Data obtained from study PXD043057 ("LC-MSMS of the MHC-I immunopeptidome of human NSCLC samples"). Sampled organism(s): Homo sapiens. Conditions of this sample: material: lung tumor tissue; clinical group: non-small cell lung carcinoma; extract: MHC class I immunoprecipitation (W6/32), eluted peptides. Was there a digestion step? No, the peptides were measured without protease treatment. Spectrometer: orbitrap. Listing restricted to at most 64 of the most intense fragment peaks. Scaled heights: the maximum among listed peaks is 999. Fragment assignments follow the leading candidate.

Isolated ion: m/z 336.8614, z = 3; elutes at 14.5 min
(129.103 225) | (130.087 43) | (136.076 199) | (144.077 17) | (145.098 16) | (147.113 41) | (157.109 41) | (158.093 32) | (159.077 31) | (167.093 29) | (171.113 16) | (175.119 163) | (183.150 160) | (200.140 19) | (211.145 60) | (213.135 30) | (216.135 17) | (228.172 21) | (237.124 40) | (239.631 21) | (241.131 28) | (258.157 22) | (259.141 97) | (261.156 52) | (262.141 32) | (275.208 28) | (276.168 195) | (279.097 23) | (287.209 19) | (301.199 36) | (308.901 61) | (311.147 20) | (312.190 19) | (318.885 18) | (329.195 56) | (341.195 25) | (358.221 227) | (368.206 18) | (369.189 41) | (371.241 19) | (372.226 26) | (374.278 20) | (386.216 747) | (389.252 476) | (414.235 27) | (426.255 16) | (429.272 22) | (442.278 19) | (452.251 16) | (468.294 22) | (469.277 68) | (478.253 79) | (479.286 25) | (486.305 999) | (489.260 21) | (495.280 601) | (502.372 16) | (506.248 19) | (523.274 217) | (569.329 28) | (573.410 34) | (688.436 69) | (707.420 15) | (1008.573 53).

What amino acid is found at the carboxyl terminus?
R, that is, arginine.

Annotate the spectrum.
175.119 y1 | 276.168 y2 | 389.252 y3 | 486.305 y4 | 312.190 y5++ | 258.157 b2 | 329.195 b3 | 386.216 b4 | 523.274 b5 | 262.141 b5++ | 157.109 y1-H2O | 158.093 y1-NH3 | 259.141 y2-NH3 | 371.241 y3-H2O | 372.226 y3-NH3 | 468.294 y4-H2O | 469.277 y4-NH3 | 241.131 b2-NH3 | 368.206 b4-H2O | 369.189 b4-NH3 | 506.248 b5-NH3 | 301.199 a3 | 358.221 a4 | 495.280 a5 | 1008.573 p | 183.150 internal PL-CO | 211.145 internal PL

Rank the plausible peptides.
RTAGHPLTR
P(correct): 99%
Next best: nothing close
Likely also present: GTYDAKVKK/3 at m/z 337.19, with 147.113 y1 | 159.077 b2 | 275.208 y2 | 374.278 y3 | 502.372 y4 | 573.410 y5 | 688.436 y6